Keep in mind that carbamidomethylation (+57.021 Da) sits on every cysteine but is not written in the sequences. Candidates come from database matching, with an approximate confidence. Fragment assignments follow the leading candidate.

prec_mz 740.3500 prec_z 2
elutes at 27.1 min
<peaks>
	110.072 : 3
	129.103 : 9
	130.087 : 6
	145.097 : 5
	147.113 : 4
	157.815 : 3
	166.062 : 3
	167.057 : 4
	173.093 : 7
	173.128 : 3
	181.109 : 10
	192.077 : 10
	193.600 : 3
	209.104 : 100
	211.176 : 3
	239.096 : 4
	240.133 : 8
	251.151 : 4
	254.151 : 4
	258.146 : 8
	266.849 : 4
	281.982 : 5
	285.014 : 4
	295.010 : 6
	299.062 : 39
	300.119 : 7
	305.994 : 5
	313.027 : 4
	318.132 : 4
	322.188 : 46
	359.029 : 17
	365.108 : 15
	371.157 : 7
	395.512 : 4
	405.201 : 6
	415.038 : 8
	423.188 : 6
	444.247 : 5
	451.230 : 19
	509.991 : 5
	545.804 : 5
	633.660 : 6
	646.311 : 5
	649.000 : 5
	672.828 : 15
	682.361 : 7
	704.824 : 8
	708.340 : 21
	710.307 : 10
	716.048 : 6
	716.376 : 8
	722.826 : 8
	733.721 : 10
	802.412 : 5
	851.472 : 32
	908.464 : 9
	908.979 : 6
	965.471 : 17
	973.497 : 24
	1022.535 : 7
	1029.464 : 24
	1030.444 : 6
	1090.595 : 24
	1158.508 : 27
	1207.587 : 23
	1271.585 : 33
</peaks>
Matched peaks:
y1	147.113
y3	423.188
y6	710.307
y8	1029.464
y9	1158.508
y10	1271.585
y11^2	704.824
b2	209.104
b3	322.188
b4	451.230
y1-18	129.103
y1-17	130.087
y2-18	258.146
y8-64	965.471
y10-64	1207.587
y11-64^2	672.828
a2	181.109
imm(H)	110.072
Best hit: AHLEYRSAEM[+15.9949]EK [0.99]
Modified residues: oxidation on M10; Monoisotopic mass: 1478.6824 Da; Precursor mass error: +2.1 ppm; Matched intensity: 48%; Observed mass: 1478.685 Da; Order not fixed by the main ion series: Y5-R6, S7-E9, M10-E11

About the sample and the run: Organism(s): Homo sapiens. Digestion enzyme: trypsin. How were the ions fragmented? By HCD.